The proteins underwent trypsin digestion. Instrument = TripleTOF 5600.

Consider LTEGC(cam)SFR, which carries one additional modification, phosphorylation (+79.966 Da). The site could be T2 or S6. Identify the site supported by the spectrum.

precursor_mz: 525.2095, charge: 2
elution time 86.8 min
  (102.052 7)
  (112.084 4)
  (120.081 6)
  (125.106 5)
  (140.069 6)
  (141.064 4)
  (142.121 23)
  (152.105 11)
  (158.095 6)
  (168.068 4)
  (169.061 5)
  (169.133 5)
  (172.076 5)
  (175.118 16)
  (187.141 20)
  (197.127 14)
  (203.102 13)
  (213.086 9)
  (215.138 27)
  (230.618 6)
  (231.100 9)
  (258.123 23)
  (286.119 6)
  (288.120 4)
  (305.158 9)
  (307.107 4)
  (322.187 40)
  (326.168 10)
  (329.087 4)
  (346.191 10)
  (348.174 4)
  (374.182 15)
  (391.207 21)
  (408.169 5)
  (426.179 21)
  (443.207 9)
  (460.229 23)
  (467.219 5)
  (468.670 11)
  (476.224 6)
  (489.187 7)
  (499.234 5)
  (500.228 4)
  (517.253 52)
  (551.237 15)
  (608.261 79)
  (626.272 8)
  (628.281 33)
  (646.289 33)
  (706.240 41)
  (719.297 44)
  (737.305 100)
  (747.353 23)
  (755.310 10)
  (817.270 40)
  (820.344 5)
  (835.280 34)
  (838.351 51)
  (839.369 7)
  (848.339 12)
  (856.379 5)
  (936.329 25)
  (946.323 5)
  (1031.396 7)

The modification is on S6: LTEGC(cam)S(ph)FR. Modification at S6 explains b2 at 215.138, y5 at 706.240 and y6 at 835.280; modification at T2 does not.

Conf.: secure
Ion assignments:
m/z 737.305: y6-H3PO4
m/z 608.261: y5-H3PO4
m/z 838.351: y7-H3PO4
m/z 706.240: y5
m/z 322.187: y2
m/z 817.270: y6-H2O
m/z 835.280: y6
m/z 215.138: b2
m/z 936.329: y7
m/z 391.207: y3-H3PO4
m/z 187.141: a2
m/z 175.118: y1
m/z 551.237: y4-H3PO4
m/z 197.127: b2-H2O
m/z 203.102: internal TE-CO
m/z 468.670: y7(2+)
m/z 326.168: b3-H2O
m/z 231.100: internal TE
m/z 213.086: internal TE-H2O
m/z 305.158: y2-NH3
m/z 489.187: y3
m/z 120.081: imm F
m/z 158.095: y1-NH3
m/z 476.224: parent-H3PO4(2+)
m/z 288.120: internal TEG